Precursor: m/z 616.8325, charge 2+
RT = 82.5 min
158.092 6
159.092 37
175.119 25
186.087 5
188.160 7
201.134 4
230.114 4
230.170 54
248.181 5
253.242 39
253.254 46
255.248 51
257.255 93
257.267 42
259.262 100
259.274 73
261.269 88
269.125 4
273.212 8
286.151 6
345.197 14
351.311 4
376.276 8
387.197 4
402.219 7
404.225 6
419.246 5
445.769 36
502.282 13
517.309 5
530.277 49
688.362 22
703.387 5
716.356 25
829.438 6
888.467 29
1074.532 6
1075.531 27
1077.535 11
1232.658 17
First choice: (+229.16)-DGQWITQR
ID confidence: 99%
Modified residues: a TMT 6/10/11-plex tag on the N-terminus | Formula: C51[13C]4H86N15[15N]O16 | Error: -0.6 ppm | Explained intensity: 33% | Bonds covered: 6 of 7 | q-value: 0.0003 | Residues whose order the peaks leave open: T6-Q7
Fragment assignments: y1-NH3 (158.092); imm W (159.092); y1 (175.119); intact tag (230.170); y2-NH3 (286.151); b1 (345.197); y3-NH3 (387.197); b2 (402.219); y3 (404.225); a3 (502.282); y4 (517.309); b3 (530.277); a4 (688.362); y5 (703.387); b4 (716.356); b5 (829.438); y7 (888.467); precursor (1232.658)

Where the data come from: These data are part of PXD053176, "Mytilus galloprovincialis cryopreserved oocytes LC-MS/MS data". The specimen is from Mytilus galloprovincialis. Sample conditions: material: oocytes; multiplexed conditions: seawater control, DMSO 1.5 M, ethylene glycol 1.5 M, each cryoprotectant with flash freezing or monitored slow freezing; fraction: 4. The protease used was trypsin. The peptides were measured on LTQ Orbitrap Elite.